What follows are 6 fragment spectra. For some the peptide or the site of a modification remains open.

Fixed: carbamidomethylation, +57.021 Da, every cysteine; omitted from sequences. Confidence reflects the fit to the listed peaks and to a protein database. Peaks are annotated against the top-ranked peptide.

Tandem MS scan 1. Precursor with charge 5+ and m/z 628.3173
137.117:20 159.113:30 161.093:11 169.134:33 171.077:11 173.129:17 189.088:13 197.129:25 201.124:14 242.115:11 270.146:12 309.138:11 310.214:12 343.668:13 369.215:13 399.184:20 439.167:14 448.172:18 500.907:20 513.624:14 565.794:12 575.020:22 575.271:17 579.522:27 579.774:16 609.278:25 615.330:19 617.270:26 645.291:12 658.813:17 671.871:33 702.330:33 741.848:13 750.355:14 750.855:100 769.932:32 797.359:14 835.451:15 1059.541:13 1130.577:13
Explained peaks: no assignments
Ranked matches: unknown
Measured neutral mass: 3136.550 Da

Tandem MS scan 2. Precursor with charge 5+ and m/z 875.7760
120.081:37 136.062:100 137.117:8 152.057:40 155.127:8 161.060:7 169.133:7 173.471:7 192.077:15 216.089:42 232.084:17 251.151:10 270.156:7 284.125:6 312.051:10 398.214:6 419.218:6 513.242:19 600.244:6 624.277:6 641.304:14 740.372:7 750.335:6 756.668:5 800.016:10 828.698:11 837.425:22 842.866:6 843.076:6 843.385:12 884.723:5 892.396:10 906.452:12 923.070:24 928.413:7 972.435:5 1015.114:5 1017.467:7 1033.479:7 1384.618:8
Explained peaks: no assignments
Ranked matches: not identified
Measured neutral mass: 4373.844 Da

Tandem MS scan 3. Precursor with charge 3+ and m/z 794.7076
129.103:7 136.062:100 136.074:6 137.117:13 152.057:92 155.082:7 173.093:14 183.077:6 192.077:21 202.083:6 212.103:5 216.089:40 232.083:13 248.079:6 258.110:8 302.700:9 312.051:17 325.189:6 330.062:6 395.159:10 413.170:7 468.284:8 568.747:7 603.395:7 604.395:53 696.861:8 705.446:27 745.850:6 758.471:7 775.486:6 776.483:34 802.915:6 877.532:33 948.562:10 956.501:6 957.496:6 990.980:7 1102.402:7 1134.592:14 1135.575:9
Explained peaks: no assignments
Ranked matches: unknown
Measured neutral mass: 2381.101 Da

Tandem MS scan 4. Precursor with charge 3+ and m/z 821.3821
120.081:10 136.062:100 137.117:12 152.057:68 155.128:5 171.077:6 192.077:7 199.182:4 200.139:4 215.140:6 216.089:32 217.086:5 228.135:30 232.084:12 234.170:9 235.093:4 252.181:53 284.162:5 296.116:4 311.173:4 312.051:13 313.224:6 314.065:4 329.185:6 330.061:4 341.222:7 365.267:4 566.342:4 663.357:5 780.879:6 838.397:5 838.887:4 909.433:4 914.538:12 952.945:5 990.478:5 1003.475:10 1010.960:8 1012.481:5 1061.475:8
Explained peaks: no assignments
Ranked matches: unassigned
Measured neutral mass: 2461.124 Da

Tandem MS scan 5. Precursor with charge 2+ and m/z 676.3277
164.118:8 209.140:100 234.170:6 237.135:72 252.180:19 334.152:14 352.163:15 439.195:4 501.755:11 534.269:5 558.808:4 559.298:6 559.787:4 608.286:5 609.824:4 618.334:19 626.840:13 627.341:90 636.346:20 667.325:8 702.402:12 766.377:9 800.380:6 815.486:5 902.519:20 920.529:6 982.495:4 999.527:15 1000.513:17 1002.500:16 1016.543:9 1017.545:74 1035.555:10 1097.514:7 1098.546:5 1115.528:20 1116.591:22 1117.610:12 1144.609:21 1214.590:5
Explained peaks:
209.140 → a(2)
234.170 → y(2)-H2O
237.135 → b(2)
252.180 → y(2)
334.152 → b(3)-H2O
352.163 → b(3)
439.195 → b(4)
501.755 → b(9)-H3PO4 2+
534.269 → b(5)-H2O
558.808 → y(10)-H3PO4 2+
627.341 → parent-H3PO4 2+
667.325 → parent-H2O 2+
702.402 → y(6)-H3PO4
800.380 → y(6)
815.486 → y(7)-H3PO4
902.519 → y(8)-H3PO4
982.495 → y(8)-H2O
1002.500 → b(9)-H3PO4
1017.545 → y(9)-H3PO4
1097.514 → y(9)-H2O
1115.528 → y(9)
1214.590 → y(10)
Ranked matches:
1) HVDSLSQR[Label:13C(6)15N(4)]S[Phospho]PK[Label:13C(6)15N(2)]	95%
Modifications: a heavy SILAC label on R8, phosphorylation on S9 and a heavy SILAC label on K11 | Theoretical neutral mass: 1350.6412 Da | Measured neutral mass: 1350.641 Da | Residues the ladder does not order: S6-S9, P10-K11

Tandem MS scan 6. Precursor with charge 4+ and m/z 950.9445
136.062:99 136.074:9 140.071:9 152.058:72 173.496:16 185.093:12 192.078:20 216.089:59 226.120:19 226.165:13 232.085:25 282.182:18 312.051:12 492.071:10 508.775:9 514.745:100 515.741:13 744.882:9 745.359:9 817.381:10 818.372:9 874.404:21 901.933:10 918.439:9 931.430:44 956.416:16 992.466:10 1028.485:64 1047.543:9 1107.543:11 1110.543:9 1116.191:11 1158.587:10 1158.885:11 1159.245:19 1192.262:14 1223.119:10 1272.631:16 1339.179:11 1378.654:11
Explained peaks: no assignments
Ranked matches: unknown
Measured neutral mass: 3799.749 Da

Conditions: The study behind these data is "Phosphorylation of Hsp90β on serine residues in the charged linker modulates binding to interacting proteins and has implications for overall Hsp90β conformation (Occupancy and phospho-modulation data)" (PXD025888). Taxonomy: Homo sapiens. The measurements were made on Orbitrap Fusion.